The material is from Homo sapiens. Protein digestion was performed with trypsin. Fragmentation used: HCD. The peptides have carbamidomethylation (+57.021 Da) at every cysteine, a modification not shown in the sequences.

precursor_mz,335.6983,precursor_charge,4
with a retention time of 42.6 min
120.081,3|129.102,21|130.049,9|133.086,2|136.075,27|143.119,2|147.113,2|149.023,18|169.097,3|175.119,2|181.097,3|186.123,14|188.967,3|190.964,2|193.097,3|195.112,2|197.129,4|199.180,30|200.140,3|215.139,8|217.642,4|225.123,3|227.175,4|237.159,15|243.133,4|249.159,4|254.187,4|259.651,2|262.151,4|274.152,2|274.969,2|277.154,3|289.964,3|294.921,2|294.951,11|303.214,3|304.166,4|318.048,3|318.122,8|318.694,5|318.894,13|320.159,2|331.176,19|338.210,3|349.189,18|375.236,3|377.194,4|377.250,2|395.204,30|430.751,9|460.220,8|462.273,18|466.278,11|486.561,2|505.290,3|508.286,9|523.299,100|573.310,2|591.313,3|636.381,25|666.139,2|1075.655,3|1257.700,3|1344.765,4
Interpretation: GKYLELLGYRK (99%)
Modifications: none; Molecular formula: C63H102N16O16; Taxon: Homo sapiens; Precursor neutral mass: 1338.764 Da; Order taken from the database: G1-K2
Fragment matches:
120.081,3 ?|129.102,21 y1-H2O|130.049,9 ?|133.086,2 ?|136.075,27 imm(Y)|143.119,2 ?|147.113,2 y1|149.023,18 ?|169.097,3 b2-NH3|175.119,2 ?|181.097,3 ?|186.123,14 b2|188.967,3 ?|190.964,2 ?|193.097,3 ?|195.112,2 ?|197.129,4 ?|199.180,30 internal LL-CO|200.140,3 ?|215.139,8 internal LE-CO|217.642,4 ?|225.123,3 internal LE-H2O|227.175,4 internal LL|237.159,15 ?|243.133,4 internal LE|249.159,4 internal YL-CO|254.187,4 ?|259.651,2 ?|262.151,4 y4^2|274.152,2 ?|274.969,2 ?|277.154,3 internal YL|289.964,3 ?|294.921,2 ?|294.951,11 ?|303.214,3 y2|304.166,4 ?|318.048,3 ?|318.122,8 ?|318.694,5 y5^2|318.894,13 ?|320.159,2 ?|331.176,19 b3-H2O|338.210,3 ?|349.189,18 b3|375.236,3 y6^2|377.194,4 internal GYR|377.250,2 ?|395.204,30 ?|430.751,9 y7-H2O^2|460.220,8 ?|462.273,18 b4|466.278,11 y3|486.561,2 ?|505.290,3 y4-H2O|508.286,9 ?|523.299,100 y4|573.310,2 ?|591.313,3 b5|636.381,25 y5|666.139,2 ?|1075.655,3 ?|1257.700,3 ?|1344.765,4 ?